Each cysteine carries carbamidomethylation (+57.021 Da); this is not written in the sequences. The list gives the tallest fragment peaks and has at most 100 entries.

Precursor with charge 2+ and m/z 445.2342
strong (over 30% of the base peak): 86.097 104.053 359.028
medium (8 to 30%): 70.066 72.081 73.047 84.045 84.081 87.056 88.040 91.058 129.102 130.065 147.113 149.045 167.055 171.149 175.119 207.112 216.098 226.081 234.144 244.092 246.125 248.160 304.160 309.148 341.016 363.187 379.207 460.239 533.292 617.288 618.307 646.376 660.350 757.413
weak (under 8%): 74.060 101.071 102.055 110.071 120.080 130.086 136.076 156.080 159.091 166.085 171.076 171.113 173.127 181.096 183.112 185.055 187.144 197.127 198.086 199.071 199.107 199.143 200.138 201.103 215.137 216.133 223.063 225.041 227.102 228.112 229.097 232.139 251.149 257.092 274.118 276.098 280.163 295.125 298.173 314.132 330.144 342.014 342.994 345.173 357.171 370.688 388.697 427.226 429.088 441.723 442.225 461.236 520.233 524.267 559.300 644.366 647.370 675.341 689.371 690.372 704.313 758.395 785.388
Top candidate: NEIGIDTK - 99%
Modified residues: none
Elemental formula: C37H64N10O15
Monoisotopic mass: 888.4553 Da
Error: -1.6 ppm
Explained intensity: 34%
Bonds covered: 5 of 7
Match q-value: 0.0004
Source protein: Basement membrane-specific heparan sulfate proteoglycan core protein (NEZAVI_LOCUS5247, A0A9P0EID5)
Species: Nezara viridula
Measured neutral mass: 888.454 Da
Fragment assignments: 147.113 = y1; 248.160 = y2; 363.187 = y3; 533.292 = y5; 646.376 = y6; 244.092 = b2; 129.102 = y1-18; 130.086 = y1-17; 345.173 = y3-18; 757.413 = y7-18; 758.395 = y7-17; 379.207 = y7-18^2; 226.081 = b2-18; 87.056 = a1; 216.098 = a2; 74.060 = imm. T; 84.045 = imm. E-18; 84.081 = imm. K-17; 86.097 = imm. L/I; 88.040 = imm. D; 102.055 = imm. E

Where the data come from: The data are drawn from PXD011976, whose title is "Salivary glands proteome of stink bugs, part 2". Sample source (organism): Nezara viridula. Sample details: material: salivary glands; sex and stage: mature female; extract: soluble protein extract, trypsin digest. The proteins were cleaved with trypsin. These spectra were measured on Q Exactive Plus.